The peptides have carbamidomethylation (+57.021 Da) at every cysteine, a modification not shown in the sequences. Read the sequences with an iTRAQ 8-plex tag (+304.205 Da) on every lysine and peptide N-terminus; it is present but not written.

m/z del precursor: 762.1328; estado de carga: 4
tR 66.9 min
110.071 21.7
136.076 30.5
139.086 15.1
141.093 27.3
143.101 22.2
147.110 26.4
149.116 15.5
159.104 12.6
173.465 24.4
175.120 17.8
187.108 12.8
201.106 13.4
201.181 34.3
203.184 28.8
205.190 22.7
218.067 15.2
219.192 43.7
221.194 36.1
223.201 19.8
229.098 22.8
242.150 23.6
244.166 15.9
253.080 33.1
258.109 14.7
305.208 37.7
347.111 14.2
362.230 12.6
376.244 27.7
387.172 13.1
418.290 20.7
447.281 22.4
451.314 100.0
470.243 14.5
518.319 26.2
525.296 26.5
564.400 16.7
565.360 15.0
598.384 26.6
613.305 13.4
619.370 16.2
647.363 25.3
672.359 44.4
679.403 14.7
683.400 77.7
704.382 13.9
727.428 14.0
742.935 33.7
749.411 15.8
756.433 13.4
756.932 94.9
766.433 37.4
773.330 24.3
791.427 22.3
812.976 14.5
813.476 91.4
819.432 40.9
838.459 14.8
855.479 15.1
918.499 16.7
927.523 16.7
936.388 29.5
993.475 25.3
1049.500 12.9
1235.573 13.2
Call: AAAEGSSN[+0.9840]VFSMFDQTQIQEFK isolated at M+1
Assignment confidence: good
Chemical formula: C120[13C]14H206N32[15N]2O44S; Calculated monoisotopic mass: 3043.5058 Da; Matched intensity: 23%; Backbone bonds with an ion: 11 of 21; Order not fixed by the main ion series: S7-N8, V9-I18
Fragment annotation:
451.314: y1
598.384: y2
727.428: y3
855.479: y4
376.244: b1
447.281: b2
518.319: b3
647.363: b4
704.382: b5
791.427: b6
993.475: b8
838.459: y4-17
619.370: a4
305.208: cleaved tag

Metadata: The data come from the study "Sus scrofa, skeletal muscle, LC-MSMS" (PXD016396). The sample is from Sus scrofa domesticus. Weaned piglets were fed a control diet (1.31% lysine), a lysine-deficient diet (0.83%), or a lysine-deficient diet followed by rescue with the control level, to test whether satellite cells and the mTORC1 pathway mediate lysine-driven muscle growth. Longissimus dorsi muscle from day 28 was analysed by 8-plex iTRAQ proteomics, with the three diet groups multiplexed in each run. Experimental condition: run type: fraction series; strain: Duroc x Landrace x Large White crossbred; material: longissimus dorsi skeletal muscle; multiplexed diets: control (1.31% lysine), lysine deficiency (0.83% lysine), lysine rescue, pooled reference; fraction: 14. Digestion was done with trypsin. Peptides were fragmented with HCD and the spectra were recorded on Orbitrap Fusion.